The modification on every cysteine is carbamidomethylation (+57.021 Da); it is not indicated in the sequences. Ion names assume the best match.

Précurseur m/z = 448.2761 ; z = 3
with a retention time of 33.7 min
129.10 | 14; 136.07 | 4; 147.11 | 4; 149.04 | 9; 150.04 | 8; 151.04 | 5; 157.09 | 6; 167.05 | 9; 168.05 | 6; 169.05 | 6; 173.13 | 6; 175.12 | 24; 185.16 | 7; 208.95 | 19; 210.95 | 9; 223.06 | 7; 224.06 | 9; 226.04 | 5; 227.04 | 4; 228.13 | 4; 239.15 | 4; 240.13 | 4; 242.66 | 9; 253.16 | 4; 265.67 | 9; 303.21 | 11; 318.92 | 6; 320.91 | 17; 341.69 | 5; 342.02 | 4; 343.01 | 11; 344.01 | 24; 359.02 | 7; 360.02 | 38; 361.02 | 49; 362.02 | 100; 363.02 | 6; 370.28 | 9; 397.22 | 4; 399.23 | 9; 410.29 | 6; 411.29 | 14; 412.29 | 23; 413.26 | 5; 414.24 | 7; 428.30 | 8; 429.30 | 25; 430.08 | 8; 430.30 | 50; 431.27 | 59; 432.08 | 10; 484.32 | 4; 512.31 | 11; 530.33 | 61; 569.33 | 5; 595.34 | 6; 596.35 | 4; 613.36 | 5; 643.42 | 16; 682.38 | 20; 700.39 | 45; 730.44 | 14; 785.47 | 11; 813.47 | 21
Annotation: 175.12 -> y1 +R, 303.21 -> y2 +K, 431.27 -> y3 +Q, 530.33 -> y4 +V, 265.67 -> y4++, 643.42 -> y5 +L, 730.44 -> y6 +S, 399.23 -> b3 +IRE, 512.31 -> b4 +L, 613.36 -> b5 +T, 700.39 -> b6 +S, 813.47 -> b7 +L, 413.26 -> y3-H2O, 414.24 -> y3-NH3, 253.16 -> b2-NH3, 682.38 -> b6-H2O, 341.69 -> b6-H2O++, 484.32 -> a4, 785.47 -> a7
Match: IRELTSLVQKR (99%)
Modified residues: none
Monoisotopic mass: 1341.8092 Da
Explained intensity: 37%
Bond coverage: 8 of 10
Residues the ladder does not order: I1-E3

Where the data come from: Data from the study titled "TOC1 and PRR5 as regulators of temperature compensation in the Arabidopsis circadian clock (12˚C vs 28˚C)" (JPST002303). Species sampled: Arabidopsis thaliana. The digesting enzyme was trypsin. Mass spectrometer Orbitrap Exploris 480, fragmentation HCD.